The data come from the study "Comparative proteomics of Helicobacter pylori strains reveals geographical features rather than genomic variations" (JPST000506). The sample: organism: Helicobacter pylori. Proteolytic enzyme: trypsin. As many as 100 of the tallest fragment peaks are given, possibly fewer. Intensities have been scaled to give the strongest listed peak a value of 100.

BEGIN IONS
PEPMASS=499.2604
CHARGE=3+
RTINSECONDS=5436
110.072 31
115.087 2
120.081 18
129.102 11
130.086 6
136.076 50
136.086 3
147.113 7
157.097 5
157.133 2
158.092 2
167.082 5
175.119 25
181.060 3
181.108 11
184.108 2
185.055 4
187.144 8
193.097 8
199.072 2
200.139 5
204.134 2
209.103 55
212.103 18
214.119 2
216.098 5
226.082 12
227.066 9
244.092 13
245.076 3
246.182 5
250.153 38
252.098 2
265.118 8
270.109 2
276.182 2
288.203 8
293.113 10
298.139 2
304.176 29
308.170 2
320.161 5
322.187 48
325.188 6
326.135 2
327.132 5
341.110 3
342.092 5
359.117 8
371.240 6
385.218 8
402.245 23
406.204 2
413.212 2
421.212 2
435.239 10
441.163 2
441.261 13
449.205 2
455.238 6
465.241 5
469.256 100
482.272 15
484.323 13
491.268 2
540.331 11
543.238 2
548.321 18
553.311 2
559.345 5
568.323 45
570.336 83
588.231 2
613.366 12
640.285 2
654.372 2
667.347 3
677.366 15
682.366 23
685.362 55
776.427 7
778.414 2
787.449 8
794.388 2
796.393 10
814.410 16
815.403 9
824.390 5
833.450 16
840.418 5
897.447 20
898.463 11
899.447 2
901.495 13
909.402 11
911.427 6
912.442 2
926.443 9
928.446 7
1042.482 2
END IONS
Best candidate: HAIFVNEDAPNLR - 0.99
Molecular formula: C66H102N20O20; Theoretical neutral mass: 1494.7579 Da; Precursor mass error: +1.0 ppm; Protein match: Uncharacterized protein HP_0396 (HP_0396, O25157); Location: 391-403; Precursor neutral mass: 1494.759 Da
Fragment assignments:
110.072 → imm H
120.081 → imm F
158.092 → y1-NH3
175.119 → y1
181.108 → a2
184.108 → int. PN-CO
209.103 → b2
212.103 → int. PN
214.119 → int. VN
216.098 → int. NE-CO
226.082 → int. NE-H2O
227.066 → int. ED-H2O
244.092 → int. NE
245.076 → int. ED
250.153 → y4^2+
288.203 → y2
304.176 → b3-H2O
322.187 → b3
325.188 → int. PNL
341.110 → int. NED-H2O
359.117 → int. NED
385.218 → y3-NH3
402.245 → y3
406.204 → b7^2+
441.261 → a4
469.256 → b4
482.272 → y4-NH3
540.331 → a5
553.311 → y5-NH3
568.323 → b5
570.336 → y5
654.372 → a6
667.347 → y6-H2O
682.366 → b6
685.362 → y6
794.388 → b7-NH3
796.393 → y7-H2O
814.410 → y7
909.402 → b8-NH3
911.427 → y8-NH3
926.443 → b8
928.446 → y8
Further peaks fit a co-eluting peptide: VGYEIIM(+15.99)R, charge 2, m/z 498.76; its peaks: b2 157.097, b3 320.161, y3 435.239, b4 449.205, y4 548.321, y5 677.366, y7 897.447